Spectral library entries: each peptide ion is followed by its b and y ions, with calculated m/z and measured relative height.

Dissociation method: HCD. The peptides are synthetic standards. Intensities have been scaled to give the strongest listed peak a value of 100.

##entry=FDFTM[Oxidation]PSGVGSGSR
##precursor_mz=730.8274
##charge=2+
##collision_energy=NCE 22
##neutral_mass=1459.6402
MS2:
* 263.103 4 [b2]
* 319.172 1 [y3]
* 406.204 2 [y4]
* 410.171 4 [b3]
* 463.226 11 [y5]
* 475.722 5 [y10^2]
* 511.219 8 [b4]
* 526.245 6 [y11^2]
* 562.294 2 [y6]
* 599.780 20 [y12^2]
* 619.316 4 [y7]
* 657.293 2 [y13^2]
* 658.254 27 [b5]
* 706.348 3 [y8]
* 803.401 100 [y9]
* 842.339 1 [b7]
* 950.436 13 [y10]
* 998.429 4 [b9]
* 1051.484 6 [y11]
* 1198.552 1 [y12]

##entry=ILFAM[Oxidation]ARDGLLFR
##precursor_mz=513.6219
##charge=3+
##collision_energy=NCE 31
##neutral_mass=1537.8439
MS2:
* 175.119 3 [y1]
* 227.175 11 [b2]
* 474.275 2 [y8^2]
* 547.792 3 [y9^2]
* 583.311 16 [y10^2]
* 605.377 4 [y5]
* 656.845 100 [y11^2]
* 713.387 31 [y12^2]
* 720.404 1 [y6]

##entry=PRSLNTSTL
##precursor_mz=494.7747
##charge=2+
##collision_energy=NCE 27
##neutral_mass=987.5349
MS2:
* 132.102 52 [y1]
* 233.150 98 [y2]
* 254.161 12 [b2]
* 284.664 8 [b5^2]
* 335.188 17 [b6^2]
* 378.704 15 [b7^2]
* 429.227 21 [b8^2]
* 454.277 12 [b4]
* 568.320 33 [b5]
* 669.368 54 [b6]
* 756.400 100 [b7]
* 857.448 56 [b8]
* 891.489 13 [y8]

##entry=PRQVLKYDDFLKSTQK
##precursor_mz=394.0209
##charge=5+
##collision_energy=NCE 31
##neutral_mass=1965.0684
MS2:
* 127.584 4 [b2^2]
* 147.113 66 [y1]
* 191.614 11 [b3^2]
* 241.148 8 [b4^2]
* 254.161 60 [b2]
* 275.171 25 [y2]
* 284.504 3 [y7^3]
* 296.177 9 [y5^2]
* 297.690 3 [b5^2]
* 334.191 8 [b8^3]
* 352.719 20 [y6^2]
* 361.189 7 [y9^3]
* 361.737 9 [b6^2]
* 372.533 12 [b9^3]
* 376.219 26 [y3]
* 382.220 42 [b3]
* 426.253 16 [y7^2]
* 443.269 27 [b7^2]
* 458.242 4 [y11^3]
* 463.251 100 [y4]
* 481.288 47 [b4]
* 483.766 14 [y8^2]
* 500.782 42 [b8^2]
* 541.280 14 [y9^2]
* 558.296 85 [b9^2]
* 591.346 45 [y5]
* 594.372 84 [b5]
* 622.812 24 [y10^2]
* 631.830 16 [b10^2]
* 686.859 8 [y11^2]
* 688.372 7 [b11^2]
* 704.430 15 [y6]
* 722.467 24 [b6]
* 851.499 4 [y7]
* 1000.557 3 [b8]
* 1081.552 6 [y9]
* 1244.616 3 [y10]

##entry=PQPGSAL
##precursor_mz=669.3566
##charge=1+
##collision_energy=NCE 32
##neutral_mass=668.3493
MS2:
* 226.119 17 [b2]
* 290.171 2 [y3]
* 347.193 2 [y4]
* 380.193 2 [b4]
* 444.245 100 [y5]
* 467.225 2 [b5]
* 538.262 2 [b6]
* 572.304 1 [y6]

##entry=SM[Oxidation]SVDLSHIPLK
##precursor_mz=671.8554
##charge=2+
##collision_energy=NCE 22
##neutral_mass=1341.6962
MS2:
* 147.113 11 [y1]
* 235.075 30 [b2]
* 322.107 11 [b3]
* 357.250 100 [y3]
* 421.175 15 [b4]
* 470.334 14 [y4]
* 536.202 8 [b5]
* 554.822 14 [y10^2]
* 598.803 3 [b11^2]
* 607.393 11 [y5]
* 628.339 8 [y11^2]
* 649.286 3 [b6]
* 694.425 24 [y6]
* 807.509 16 [y7]
* 873.377 14 [b8]
* 922.536 40 [y8]
* 986.461 84 [b9]
* 1021.604 12 [y9]
* 1108.636 47 [y10]
* 1196.598 17 [b11]

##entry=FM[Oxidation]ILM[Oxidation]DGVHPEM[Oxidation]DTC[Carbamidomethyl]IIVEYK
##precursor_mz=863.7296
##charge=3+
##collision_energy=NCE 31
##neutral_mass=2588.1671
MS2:
* 147.113 14 [y1]
* 295.111 100 [b2]
* 310.176 42 [y2]
* 408.195 28 [b3]
* 439.219 20 [y3]
* 521.279 3 [b4]
* 538.287 33 [y4]
* 651.371 11 [y5]
* 757.349 14 [y12^2]
* 825.879 8 [y13^2]
* 903.924 8 [y15^2]
* 924.486 3 [y7]
* 961.437 6 [y16^2]
* 1025.534 7 [y8]
* 1034.955 8 [y17^2]
* 1091.497 11 [y18^2]
* 1140.561 6 [y9]
* 1148.039 9 [y19^2]
* 1513.691 17 [y12]

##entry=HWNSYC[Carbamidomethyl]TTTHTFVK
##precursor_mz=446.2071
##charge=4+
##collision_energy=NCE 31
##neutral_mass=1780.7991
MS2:
* 147.113 45 [y1]
* 219.598 2 [b3^2]
* 246.181 18 [y2]
* 263.114 6 [b4^2]
* 312.171 2 [y8^3]
* 316.182 9 [y5^2]
* 324.146 72 [b2]
* 344.646 2 [b5^2]
* 365.515 2 [y9^3]
* 366.706 12 [y6^2]
* 393.250 15 [y3]
* 417.229 15 [y7^2]
* 438.188 30 [b3]
* 467.753 25 [y8^2]
* 494.297 23 [y4]
* 525.220 100 [b4]
* 547.769 42 [y9^2]
* 629.300 3 [y10^2]
* 631.356 25 [y5]
* 732.404 30 [y6]
* 833.452 33 [y7]
* 934.499 14 [y8]
* 1094.530 3 [y9]

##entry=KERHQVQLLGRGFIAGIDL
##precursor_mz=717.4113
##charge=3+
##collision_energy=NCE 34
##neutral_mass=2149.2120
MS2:
* 132.102 52 [y1]
* 247.129 98 [y2]
* 276.156 2 [b4^2]
* 340.185 10 [b5^2]
* 360.213 2 [y3]
* 389.720 15 [b6^2]
* 414.246 10 [b3]
* 453.749 21 [b7^2]
* 488.271 3 [y5]
* 510.291 13 [b8^2]
* 551.305 4 [b4]
* 566.833 4 [b9^2]
* 673.394 5 [b11^2]
* 679.363 4 [b5]
* 701.905 3 [b12^2]
* 775.439 15 [b13^2]
* 778.432 4 [b6]
* 831.981 17 [b14^2]
* 867.500 14 [b15^2]
* 896.010 100 [b16^2]
* 906.490 3 [b7]
* 947.044 2 [y17^2]
* 952.552 14 [b17^2]
* 961.547 1 [y9]
* 1010.066 28 [b18^2]
* 1011.566 5 [y18^2]
* 1018.568 4 [y10]
* 1019.574 4 [b8]
* 1131.652 3 [y11]
* 1132.659 2 [b9]
* 1244.736 2 [y12]

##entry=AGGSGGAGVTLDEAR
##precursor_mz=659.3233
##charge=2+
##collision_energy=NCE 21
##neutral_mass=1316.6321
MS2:
* 175.119 7 [y1]
* 186.087 5 [b3]
* 246.156 14 [y2]
* 273.119 15 [b4]
* 330.141 12 [b5]
* 375.199 8 [y3]
* 387.162 7 [b6]
* 458.199 33 [b7]
* 490.226 18 [y4]
* 515.221 10 [b8]
* 523.267 5 [y11^2]
* 566.783 22 [y12^2]
* 595.294 26 [y13^2]
* 603.310 15 [y5]
* 614.289 36 [b9]
* 623.805 8 [y14^2]
* 704.357 92 [y6]
* 715.337 8 [b10]
* 803.426 19 [y7]
* 828.421 7 [b11]
* 860.447 100 [y8]
* 931.484 21 [y9]
* 943.448 5 [b12]
* 988.506 23 [y10]
* 1045.527 27 [y11]
* 1072.491 4 [b13]
* 1132.559 4 [y12]

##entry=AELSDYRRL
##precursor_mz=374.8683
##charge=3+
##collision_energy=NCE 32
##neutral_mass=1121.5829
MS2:
* 132.102 4 [y1]
* 201.087 18 [b2]
* 288.203 5 [y2]
* 304.187 100 [y4^2]
* 361.701 6 [y5^2]
* 405.217 95 [y6^2]
* 461.759 63 [y7^2]
* 526.280 22 [y8^2]
* 607.367 1 [y4]
* 809.426 1 [y6]